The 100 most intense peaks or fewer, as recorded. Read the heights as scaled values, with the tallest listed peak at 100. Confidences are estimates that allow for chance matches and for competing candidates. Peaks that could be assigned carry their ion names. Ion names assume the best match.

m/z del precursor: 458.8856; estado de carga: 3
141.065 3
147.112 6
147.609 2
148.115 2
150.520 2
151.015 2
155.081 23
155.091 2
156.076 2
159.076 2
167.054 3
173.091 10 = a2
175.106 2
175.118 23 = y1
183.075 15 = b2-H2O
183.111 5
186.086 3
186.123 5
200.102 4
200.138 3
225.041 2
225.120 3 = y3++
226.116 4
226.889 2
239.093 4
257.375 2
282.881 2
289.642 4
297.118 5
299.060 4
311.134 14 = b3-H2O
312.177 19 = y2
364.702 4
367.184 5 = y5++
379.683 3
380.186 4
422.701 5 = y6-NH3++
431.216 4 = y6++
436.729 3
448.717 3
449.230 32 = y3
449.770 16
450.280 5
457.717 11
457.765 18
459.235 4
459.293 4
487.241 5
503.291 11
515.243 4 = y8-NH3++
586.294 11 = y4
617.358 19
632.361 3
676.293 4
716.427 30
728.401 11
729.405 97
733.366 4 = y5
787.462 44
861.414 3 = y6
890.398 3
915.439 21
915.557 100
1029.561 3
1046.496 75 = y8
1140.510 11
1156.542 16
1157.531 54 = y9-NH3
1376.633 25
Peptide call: EAQGQQFHHHR
How sure: firm
Calculated monoisotopic mass: 1373.6337 Da
Precursor error: +0.9 ppm
Explained intensity: 33%
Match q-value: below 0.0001
From protein: Protein FAM83G (FAM83G, A6ND36)
Location: 692-702
Protein's organism: Homo sapiens
Residues the ladder does not order: E1-Q3, G4-Q5

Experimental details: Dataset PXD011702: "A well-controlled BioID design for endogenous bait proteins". Sample origin: Homo sapiens. Recorded for this sample: strain: HCT116; material: cells; treatment: doxorubicin and biotin; dose: doxorubicin 1 µM; biotin 50 µM; time: 24 h; medium: McCoy's 5A with dialyzed FBS; extract: streptavidin enrichment of biotinylated proteins. The digesting enzyme was trypsin. Spectra were acquired on Q Exactive. These are deconvoluted peaks, so an ion of higher charge, the precursor included, can appear at its 1+ m/z.